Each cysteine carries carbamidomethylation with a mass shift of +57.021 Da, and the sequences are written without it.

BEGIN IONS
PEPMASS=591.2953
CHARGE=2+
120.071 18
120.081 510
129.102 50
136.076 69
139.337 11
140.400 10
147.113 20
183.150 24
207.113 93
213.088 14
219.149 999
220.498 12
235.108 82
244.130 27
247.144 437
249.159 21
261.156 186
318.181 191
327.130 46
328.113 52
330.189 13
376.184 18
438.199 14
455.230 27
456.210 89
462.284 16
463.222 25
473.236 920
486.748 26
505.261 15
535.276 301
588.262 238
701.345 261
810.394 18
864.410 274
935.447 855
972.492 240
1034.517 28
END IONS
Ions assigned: 147.113 y1 +K; 261.156 y2 +N; 376.184 y3 +D; 473.236 y4 +P; 588.262 y5 +D; 701.345 y6 +I; 864.410 y7 +Y; 935.447 y8 +A; 1034.517 y9 +V; 247.144 b2 +FV; 318.181 b3 +A; 129.102 y1-H2O; 244.130 y2-NH3; 455.230 y4-H2O; 456.210 y4-NH3; 219.149 a2; 207.113 internal-AY-CO; 213.088 internal-DP; 235.108 internal-AY; 327.130 internal-PDN; 328.113 internal-DPD; 463.222 internal-AYID; 120.081 F immonium; 136.076 Y immonium
Call: FVAYIDPDNK
Estimated probability: 0.99
Monoisotopic mass: 1180.5764 Da
Backbone bonds with an ion: 9 of 9
Neutral mass: 1180.576 Da
Residues the ladder does not order: none

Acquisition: The study's record names Spodoptera frugiperda and Trichoplusia ni. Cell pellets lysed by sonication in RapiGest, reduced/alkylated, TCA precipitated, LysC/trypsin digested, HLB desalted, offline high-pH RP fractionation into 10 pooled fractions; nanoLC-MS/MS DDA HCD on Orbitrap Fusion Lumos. Recorded for this sample: strain: High Five; material: cells; extract: tryptic peptides, high pH reversed-phase prefractionated; method: MaxQuant Andromeda peak list, HCD FTMS. Cleavage enzyme: trypsin. The software merged each recognised isotope cluster into one peak at charge 1.